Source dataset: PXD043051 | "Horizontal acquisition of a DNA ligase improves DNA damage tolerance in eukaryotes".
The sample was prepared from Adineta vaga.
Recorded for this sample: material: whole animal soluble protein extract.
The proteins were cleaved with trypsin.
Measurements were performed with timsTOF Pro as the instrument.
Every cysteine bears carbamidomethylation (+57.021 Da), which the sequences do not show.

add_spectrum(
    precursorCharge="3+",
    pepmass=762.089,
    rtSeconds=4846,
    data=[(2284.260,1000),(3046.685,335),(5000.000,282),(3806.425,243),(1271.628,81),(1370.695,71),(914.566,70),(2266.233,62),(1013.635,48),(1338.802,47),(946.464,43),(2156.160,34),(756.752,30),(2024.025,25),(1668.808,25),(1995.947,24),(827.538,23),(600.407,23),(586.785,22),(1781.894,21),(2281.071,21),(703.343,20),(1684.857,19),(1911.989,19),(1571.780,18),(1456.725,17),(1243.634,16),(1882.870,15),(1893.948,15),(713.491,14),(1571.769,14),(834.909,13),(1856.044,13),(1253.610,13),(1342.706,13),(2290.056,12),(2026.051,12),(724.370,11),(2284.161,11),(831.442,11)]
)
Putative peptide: KSVDCLKDPEVVSNILNILK (99%)
Modifications: only the fixed ones; Theoretical neutral mass: 2283.2508 Da; Matched intensity: 57%; Backbone bonds with an ion: 11 of 19; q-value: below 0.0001
Matched peaks: 2284.260 = precursor; 1271.628 = b11; 1370.695 = b12; 914.566 = y8; 1013.635 = y9; 1338.802 = y12; 946.464 = b8; 2156.160 = y19; 827.538 = y7; 600.407 = y5; 586.785 = b10^2; 703.343 = b6; 1684.857 = b15; 1911.989 = b17; 1243.634 = a11; 713.491 = y6; 1571.769 = b14; 1253.610 = b11-H2O; 1342.706 = a12; 831.442 = b7